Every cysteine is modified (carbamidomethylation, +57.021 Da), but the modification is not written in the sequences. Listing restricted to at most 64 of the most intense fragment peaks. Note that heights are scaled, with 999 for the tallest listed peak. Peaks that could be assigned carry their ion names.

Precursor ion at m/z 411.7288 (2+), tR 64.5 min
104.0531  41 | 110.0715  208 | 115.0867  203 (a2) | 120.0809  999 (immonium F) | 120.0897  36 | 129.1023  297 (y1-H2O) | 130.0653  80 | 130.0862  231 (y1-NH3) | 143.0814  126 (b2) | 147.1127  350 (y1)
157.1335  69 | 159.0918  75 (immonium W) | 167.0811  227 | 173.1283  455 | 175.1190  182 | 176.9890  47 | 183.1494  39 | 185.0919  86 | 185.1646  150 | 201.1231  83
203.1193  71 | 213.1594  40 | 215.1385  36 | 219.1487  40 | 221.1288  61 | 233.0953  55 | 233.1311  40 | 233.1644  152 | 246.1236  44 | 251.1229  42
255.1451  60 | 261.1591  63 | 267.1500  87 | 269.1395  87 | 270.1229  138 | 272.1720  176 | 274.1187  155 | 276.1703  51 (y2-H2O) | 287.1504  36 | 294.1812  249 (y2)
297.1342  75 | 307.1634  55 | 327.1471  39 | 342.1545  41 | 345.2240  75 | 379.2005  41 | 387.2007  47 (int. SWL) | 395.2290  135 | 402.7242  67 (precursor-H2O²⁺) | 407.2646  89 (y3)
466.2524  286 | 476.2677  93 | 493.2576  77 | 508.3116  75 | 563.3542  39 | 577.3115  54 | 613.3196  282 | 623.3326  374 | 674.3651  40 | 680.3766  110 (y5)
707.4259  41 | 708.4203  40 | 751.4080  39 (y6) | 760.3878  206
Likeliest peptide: AASWLFK [0.98]
Precursor mass error: -0.6 ppm | Matched intensity: 36% | Bond coverage: 5 of 6 | From protein: Intermembrane lipid transfer protein VPS13D (VPS13D, Q5THJ4) | Protein's organism: Homo sapiens | Neutral mass: 821.443 Da

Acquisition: Derived from Homo sapiens. Recorded for this sample: strain: VCaP; material: prostate cancer cell line. The peptides come from proteins digested with trypsin. Fragmentation: HCD; instrument: Q Exactive Plus.